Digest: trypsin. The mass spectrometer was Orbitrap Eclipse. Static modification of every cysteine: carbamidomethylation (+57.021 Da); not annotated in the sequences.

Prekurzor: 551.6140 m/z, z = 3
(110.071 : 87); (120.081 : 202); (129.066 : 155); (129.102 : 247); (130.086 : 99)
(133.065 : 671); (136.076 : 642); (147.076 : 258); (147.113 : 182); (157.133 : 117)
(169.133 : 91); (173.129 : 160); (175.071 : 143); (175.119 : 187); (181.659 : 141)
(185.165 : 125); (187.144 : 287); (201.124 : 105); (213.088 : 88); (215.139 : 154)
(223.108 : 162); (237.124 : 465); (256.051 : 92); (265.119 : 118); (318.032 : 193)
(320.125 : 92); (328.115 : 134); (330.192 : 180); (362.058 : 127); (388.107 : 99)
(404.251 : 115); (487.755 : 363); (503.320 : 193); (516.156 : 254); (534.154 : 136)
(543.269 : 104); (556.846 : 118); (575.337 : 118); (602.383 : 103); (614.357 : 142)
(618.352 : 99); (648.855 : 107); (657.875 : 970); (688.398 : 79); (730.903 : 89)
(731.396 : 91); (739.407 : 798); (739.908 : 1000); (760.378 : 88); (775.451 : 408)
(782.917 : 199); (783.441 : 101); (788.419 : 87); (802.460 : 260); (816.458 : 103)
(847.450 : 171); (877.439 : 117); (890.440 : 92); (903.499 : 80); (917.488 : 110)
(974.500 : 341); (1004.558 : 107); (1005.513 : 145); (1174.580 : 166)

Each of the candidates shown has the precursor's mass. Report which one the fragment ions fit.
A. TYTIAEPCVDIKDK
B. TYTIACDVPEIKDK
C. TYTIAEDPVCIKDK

Option: A; peptide: TYTIAEPCVDIKDK. b and y ions with a match: 8 for A, 4 for B and 6 for C.

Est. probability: 99%
Fragment assignments:
ion	m/z
y1-H2O	129.102
y1-NH3	130.086
imm Y	136.076
y1	147.113
a2	237.124
b2	265.119
y8^2+	487.755
y4	503.320
y9-H2O^2+	543.269
y5	618.352
y7	877.439
y8	974.500
y10	1174.580